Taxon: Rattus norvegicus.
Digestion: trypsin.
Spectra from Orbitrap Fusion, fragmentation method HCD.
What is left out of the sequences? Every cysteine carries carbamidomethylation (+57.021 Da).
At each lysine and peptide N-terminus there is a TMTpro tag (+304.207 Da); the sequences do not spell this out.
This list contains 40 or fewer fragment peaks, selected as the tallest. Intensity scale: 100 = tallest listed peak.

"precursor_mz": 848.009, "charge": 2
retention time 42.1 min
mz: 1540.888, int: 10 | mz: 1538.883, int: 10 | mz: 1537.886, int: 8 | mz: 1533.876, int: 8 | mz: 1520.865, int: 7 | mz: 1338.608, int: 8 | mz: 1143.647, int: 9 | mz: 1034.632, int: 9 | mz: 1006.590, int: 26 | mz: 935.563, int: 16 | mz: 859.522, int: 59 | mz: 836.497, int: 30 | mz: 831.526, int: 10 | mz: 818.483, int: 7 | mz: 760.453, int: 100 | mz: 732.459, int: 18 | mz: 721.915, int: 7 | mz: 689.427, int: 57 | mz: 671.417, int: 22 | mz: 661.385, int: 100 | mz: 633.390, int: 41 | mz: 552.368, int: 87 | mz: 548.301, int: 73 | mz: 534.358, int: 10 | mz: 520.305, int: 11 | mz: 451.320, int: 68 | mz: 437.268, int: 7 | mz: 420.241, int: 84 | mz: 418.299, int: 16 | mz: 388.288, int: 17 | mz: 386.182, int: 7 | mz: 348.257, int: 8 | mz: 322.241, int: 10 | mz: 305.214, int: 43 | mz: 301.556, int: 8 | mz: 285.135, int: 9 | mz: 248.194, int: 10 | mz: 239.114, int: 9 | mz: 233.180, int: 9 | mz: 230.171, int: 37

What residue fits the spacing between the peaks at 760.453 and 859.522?
Observed 99.069, residue mass 99.068, matched to valine (V).

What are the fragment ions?
451.320 [y1], 552.368 [y2], 689.427 [y3], 836.497 [y4], 935.563 [y5], 1034.632 [y6], 420.241 [b1], 548.301 [b2], 661.385 [b3], 760.453 [b4], 859.522 [b5], 1006.590 [b6], 1143.647 [b7], 534.358 [y2-H2O], 671.417 [y3-H2O], 818.483 [y4-H2O], 520.305 [a2], 633.390 [a3], 732.459 [a4], 831.526 [a5], 239.114 [int HT], 285.135 [int FH], 386.182 [int FHT], 305.214 [cleaved tag]

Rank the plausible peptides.
  DQLVVFHTK, probability 99%

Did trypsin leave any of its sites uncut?
Count: 0.

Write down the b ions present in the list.
b1, b2, b3, b4, b5, b6 and b7.

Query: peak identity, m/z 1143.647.
Ion b7 is the peak at m/z 1143.647: the first 7 residues (DQLVVFH), charge 1+.

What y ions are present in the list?
y1, y2, y3, y4, y5 and y6.